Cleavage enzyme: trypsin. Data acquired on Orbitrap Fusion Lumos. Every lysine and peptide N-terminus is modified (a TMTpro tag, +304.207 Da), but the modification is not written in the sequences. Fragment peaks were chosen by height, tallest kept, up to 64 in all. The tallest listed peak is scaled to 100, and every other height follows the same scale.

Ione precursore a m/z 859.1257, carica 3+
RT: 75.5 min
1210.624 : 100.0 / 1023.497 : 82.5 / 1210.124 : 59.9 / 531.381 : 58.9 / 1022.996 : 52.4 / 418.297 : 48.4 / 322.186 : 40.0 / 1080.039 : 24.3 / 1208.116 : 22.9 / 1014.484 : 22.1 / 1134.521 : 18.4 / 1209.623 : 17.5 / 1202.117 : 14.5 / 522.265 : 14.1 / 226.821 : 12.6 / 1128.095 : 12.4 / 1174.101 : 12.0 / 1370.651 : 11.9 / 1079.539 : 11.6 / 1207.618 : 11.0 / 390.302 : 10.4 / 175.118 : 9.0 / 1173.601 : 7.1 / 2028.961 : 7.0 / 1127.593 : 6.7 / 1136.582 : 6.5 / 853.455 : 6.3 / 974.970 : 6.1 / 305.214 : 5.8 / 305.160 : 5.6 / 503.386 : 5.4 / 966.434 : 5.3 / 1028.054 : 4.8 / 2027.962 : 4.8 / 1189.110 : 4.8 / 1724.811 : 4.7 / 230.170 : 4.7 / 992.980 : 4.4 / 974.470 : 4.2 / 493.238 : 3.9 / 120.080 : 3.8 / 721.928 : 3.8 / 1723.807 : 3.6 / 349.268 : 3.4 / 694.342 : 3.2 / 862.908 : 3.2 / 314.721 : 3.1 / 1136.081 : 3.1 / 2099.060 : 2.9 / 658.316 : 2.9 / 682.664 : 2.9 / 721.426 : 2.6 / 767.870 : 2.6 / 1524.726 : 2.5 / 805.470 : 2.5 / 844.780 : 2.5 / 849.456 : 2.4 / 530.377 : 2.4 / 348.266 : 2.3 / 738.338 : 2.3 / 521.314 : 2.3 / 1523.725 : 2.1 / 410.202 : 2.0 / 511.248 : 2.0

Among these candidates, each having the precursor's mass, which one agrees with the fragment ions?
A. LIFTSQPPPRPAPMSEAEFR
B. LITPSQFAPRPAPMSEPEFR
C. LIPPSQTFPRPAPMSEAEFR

LIPPSQTFPRPAPMSEAEFR, choice C.

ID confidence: firm, 99%
Ions assigned: immonium F = 120.080; y1 = 175.118; y2-NH3 = 305.160; cleaved tag = 305.214; y2 = 322.186; a1 = 390.302; int PPSQ = 410.202; b1 = 418.297; a2 = 503.386; int PPSQT = 511.248; y4 = 522.265; b2 = 531.381; int PPSQTF = 658.316; y12^2 = 694.342; b10^2 = 721.426; b10^2+i = 721.928; y6 = 738.338; y13^2 = 767.870; b12^2 = 805.470; prec-NH3^3 = 853.455; y8 = 966.434; y17^2 = 974.470; y17^2+i = 974.970; y18-NH3^2 = 1014.484; y18^2 = 1022.996; y18^2+i = 1023.497; y19^2 = 1079.539; y19^2+i = 1080.039; b18^2 = 1127.593; b18^2+i = 1128.095; y10 = 1134.521; y12-NH3 = 1370.651; y18-NH3 = 2027.962; y18-NH3+i = 2028.961